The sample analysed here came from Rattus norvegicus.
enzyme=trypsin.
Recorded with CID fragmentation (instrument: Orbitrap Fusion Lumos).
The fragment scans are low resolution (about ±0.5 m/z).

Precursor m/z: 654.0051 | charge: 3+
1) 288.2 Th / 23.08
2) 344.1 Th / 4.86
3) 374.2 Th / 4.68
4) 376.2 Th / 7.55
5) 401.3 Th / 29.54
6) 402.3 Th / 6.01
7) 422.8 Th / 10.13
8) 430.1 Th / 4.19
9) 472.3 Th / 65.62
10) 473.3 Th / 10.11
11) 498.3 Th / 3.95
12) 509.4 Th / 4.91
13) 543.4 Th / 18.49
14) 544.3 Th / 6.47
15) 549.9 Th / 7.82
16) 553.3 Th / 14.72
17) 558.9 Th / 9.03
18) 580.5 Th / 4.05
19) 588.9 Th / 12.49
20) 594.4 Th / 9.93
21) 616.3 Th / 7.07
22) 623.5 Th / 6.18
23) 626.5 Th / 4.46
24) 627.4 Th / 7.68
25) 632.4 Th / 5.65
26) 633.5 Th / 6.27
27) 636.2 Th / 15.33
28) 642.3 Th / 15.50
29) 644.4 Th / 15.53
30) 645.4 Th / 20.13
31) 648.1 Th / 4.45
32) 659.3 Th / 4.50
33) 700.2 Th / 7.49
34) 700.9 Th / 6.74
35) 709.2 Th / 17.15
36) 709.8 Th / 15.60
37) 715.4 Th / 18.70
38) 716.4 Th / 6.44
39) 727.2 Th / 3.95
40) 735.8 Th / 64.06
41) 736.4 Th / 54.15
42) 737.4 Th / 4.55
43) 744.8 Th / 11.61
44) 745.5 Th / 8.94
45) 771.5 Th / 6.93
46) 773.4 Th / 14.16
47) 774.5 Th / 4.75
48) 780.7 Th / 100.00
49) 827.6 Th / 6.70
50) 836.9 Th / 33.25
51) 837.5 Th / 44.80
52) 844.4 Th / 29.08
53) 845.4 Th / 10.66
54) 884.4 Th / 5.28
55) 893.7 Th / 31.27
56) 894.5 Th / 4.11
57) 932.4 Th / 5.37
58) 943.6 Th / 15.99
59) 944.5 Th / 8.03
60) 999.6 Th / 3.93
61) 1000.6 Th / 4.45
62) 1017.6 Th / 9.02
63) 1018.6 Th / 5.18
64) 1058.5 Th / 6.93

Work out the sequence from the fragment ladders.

For precursor m/z 654.0051 and charge 3+: neutral mass 1958.993 Da.

y ions, from the C-terminus, starting at water plus a proton (19.018):
y2 288.2: +269.2 = a gap that fits L/I + R (order open)
y3 401.3: +113.1 = L/I
y4 472.3: +71.0 = A
y5 543.4: +71.1 = A
y6 644.4: +101.0 = T
y7 773.4: +129.0 = E
y9 1017.6: +244.2 = a gap that fits D + E, or F + P, or L/I + M, or M(+15.99) + P (order open)
From the last y ion to the whole peptide (MH+): 942.4 = a gap that this step does not resolve

b series read N-terminus first; origin at a proton (1.007):
b 616.3: +615.3 = a gap that this step does not resolve
b 715.4: +99.1 = V
b 844.4: +129.0 = E
b 943.6: +99.2 = V
b 1058.5: +114.9 = D

Given the precursor mass, the b ion at 1058.5 and the y ion at 773.4 break bonds that are 129.1 apart: E

From these steps alone: [gap 615.3]VEVDEETAAL[gap 269.2]. L is written for L/I.

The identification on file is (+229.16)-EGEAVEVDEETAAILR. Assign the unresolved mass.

615.3 Da is (+229.16)-EGEA, whose residues add up to 615.307.
269.2 Da is LR, whose residues add up to 269.185.
The peptide's calculated mass is 1959.000 Da.

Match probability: 0.99
Assigned peaks: 288.2 (y2 +LR); 401.3 (y3 +I); 472.3 (y4 +A); 543.4 (y5 +A); 644.4 (y6 +T); 773.4 (y7 +E); 1017.6 (y9 +DE); 509.4 (y9^2+); 558.9 (y10^2+ +V); 623.5 (y11^2+ +E); 616.3 (b4); 715.4 (b5 +V); 844.4 (b6 +E); 422.8 (b6^2+); 943.6 (b7 +V); 1058.5 (b8 +D); 594.4 (b9^2+ +E); 709.2 (b11^2+ +ET); 744.8 (b12^2+ +A); 780.7 (b13^2+ +A); 836.9 (b14^2+ +I); 893.7 (b15^2+ +L); 626.5 (y6-18); 627.4 (y6-17); 735.8 (b12-18^2+); 402.3 (y3 isotope); 473.3 (y4 isotope); 544.3 (y5 isotope); 716.4 (b5 isotope); 774.5 (y7 isotope); 845.4 (b6 isotope); 944.5 (b7 isotope); 1018.6 (y9 isotope)